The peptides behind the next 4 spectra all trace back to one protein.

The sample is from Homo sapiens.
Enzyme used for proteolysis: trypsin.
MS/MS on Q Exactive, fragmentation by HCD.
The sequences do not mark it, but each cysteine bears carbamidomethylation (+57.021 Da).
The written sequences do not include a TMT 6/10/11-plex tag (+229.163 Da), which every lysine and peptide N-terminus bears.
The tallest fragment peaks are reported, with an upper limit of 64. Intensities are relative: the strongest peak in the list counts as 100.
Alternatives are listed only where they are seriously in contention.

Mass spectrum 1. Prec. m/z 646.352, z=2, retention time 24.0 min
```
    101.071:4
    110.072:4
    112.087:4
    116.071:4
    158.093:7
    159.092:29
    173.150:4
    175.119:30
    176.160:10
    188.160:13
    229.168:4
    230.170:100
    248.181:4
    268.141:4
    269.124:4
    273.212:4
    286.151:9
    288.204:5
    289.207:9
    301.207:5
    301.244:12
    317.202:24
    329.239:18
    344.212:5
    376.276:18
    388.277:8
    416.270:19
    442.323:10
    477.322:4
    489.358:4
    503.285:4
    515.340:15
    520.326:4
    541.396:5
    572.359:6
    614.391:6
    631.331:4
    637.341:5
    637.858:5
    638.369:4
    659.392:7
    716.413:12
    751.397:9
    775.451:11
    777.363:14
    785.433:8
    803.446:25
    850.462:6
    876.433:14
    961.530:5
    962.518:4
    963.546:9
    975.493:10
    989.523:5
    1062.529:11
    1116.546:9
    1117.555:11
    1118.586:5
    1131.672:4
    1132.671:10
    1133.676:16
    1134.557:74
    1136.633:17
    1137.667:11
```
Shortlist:
1) SVVGSGSWQR - 99%
Fragment ions: 101.071 -> immonium Q | 112.087 -> immonium R-NH3 | 158.093 -> y_1-NH3 | 159.092 -> immonium W | 175.119 -> y_1 | 230.170 -> tag ion | 286.151 -> y_2-NH3 | 289.207 -> a_1 | 317.202 -> b_1 | 388.277 -> a_2 | 416.270 -> b_2 | 515.340 -> b_3 | 572.359 -> b_4 | 637.341 -> parent-H2O++ | 659.392 -> b_5 | 716.413 -> b_6 | 775.451 -> a_7 | 777.363 -> y_7 | 785.433 -> b_7-H2O | 803.446 -> b_7 | 876.433 -> y_8 | 961.530 -> a_8 | 975.493 -> y_9 | 989.523 -> b_8

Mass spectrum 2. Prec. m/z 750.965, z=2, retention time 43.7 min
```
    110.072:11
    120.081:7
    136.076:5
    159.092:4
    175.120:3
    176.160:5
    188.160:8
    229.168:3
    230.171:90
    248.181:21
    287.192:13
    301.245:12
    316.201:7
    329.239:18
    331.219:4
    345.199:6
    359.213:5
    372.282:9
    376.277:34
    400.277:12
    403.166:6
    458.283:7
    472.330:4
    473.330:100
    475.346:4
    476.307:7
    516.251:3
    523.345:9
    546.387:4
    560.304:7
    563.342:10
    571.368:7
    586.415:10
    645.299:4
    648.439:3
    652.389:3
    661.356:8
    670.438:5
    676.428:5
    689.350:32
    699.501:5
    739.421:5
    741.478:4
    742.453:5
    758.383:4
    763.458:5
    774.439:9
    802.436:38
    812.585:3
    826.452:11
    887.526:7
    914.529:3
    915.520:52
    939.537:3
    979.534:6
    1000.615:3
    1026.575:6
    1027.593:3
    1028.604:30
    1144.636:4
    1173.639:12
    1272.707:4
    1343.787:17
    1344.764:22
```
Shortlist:
1) GICELLIPK - 99%
Fragment ions: 230.171 -> tag ion | 287.192 -> b_1 | 372.282 -> a_2 | 376.277 -> y_1 | 400.277 -> b_2 | 403.166 -> ICE internal | 473.330 -> y_2 | 516.251 -> ICEL internal | 560.304 -> b_3 | 586.415 -> y_3 | 661.356 -> a_4 | 689.350 -> b_4 | 699.501 -> y_4 | 742.453 -> parent-NH3++ | 774.439 -> a_5 | 802.436 -> b_5 | 812.585 -> y_5 | 887.526 -> a_6 | 915.520 -> b_6 | 1000.615 -> a_7 | 1028.604 -> b_7
Another precursor seems to contribute: VFSLSSEFK [z=2] - 476.307 -> b_2 | 523.345 -> y_2 | 563.342 -> b_3 | 652.389 -> y_3 | 676.428 -> b_4 | 739.421 -> y_4 | 763.458 -> b_5 | 826.452 -> y_5 | 939.537 -> y_6 | 979.534 -> b_7 | 1026.575 -> y_7 | 1173.639 -> y_8

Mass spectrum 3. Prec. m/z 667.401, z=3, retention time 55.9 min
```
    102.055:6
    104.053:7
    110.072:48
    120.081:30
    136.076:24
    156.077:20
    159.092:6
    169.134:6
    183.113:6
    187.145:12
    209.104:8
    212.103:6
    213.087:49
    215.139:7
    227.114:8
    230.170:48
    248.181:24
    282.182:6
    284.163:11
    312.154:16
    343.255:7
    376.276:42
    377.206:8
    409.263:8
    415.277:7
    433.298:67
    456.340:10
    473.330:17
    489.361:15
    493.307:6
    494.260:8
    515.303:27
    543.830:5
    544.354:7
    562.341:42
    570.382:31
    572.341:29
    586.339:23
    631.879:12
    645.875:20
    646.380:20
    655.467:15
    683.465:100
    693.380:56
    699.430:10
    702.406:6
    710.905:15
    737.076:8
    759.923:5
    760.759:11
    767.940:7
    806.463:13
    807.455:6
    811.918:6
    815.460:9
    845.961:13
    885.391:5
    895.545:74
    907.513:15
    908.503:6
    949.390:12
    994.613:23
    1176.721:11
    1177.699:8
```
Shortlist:
1) LIGGLPDVVTIMEGK - 99%
Fragment ions: 102.055 -> immonium E | 104.053 -> immonium M | 187.145 -> TI-CO internal | 213.087 -> PD internal | 215.139 -> TI internal | 230.170 -> tag ion | 312.154 -> PDV internal | 343.255 -> b_1 | 376.276 -> y_1 | 433.298 -> y_2 | 456.340 -> b_2 | 562.341 -> y_3 | 570.382 -> b_4 | 655.467 -> a_5 | 683.465 -> b_5 | 693.380 -> y_4 | 806.463 -> y_5 | 895.545 -> b_7 | 907.513 -> y_6 | 994.613 -> b_8 | 1176.721 -> b_10-H2O

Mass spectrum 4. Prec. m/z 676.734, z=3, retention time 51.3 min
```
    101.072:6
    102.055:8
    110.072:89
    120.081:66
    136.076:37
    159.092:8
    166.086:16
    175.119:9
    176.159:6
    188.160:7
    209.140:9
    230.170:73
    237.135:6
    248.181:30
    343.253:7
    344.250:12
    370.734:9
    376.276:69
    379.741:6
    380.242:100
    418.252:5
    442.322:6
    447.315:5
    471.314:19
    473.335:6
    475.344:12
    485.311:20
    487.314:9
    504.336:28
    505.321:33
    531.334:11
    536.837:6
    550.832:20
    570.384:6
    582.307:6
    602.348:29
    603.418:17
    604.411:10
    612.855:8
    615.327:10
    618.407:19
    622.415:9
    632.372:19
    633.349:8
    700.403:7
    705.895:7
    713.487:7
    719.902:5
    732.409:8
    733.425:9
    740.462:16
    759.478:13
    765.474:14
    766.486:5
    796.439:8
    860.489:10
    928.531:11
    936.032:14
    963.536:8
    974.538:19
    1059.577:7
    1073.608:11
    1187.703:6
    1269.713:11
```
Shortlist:
1) GKDPLMYFIEK - 99%
Fragment ions: 102.055 -> immonium E | 120.081 -> immonium F | 136.076 -> immonium Y | 230.170 -> tag ion | 376.276 -> y_1 | 380.242 -> b_3++ | 485.311 -> b_5++ | 487.314 -> y_2-H2O | 505.321 -> y_2 | 550.832 -> b_6++ | 618.407 -> y_3 | 705.895 -> b_8++ | 759.478 -> b_3 | 765.474 -> y_4 | 928.531 -> y_5 | 1059.577 -> y_6 | 1269.713 -> y_8
Another precursor seems to contribute: STITLDGGVLVHVQK [z=3] - 418.252 -> b_2 | 504.336 -> y_2 | 531.334 -> b_3 | 740.462 -> y_4 | 860.489 -> b_6 | 974.538 -> b_8 | 1073.608 -> b_9

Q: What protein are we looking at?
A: Myomesin-2 (MYOM2, P54296).

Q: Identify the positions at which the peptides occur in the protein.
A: GKDPLMYFIEK (538-548), SVVGSGSWQR (549-558), GICELLIPK (1181-1189), LIGGLPDVVTIMEGK (1346-1360).

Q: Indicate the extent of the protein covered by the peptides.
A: Out of 1465 residues, 45; that is 3%.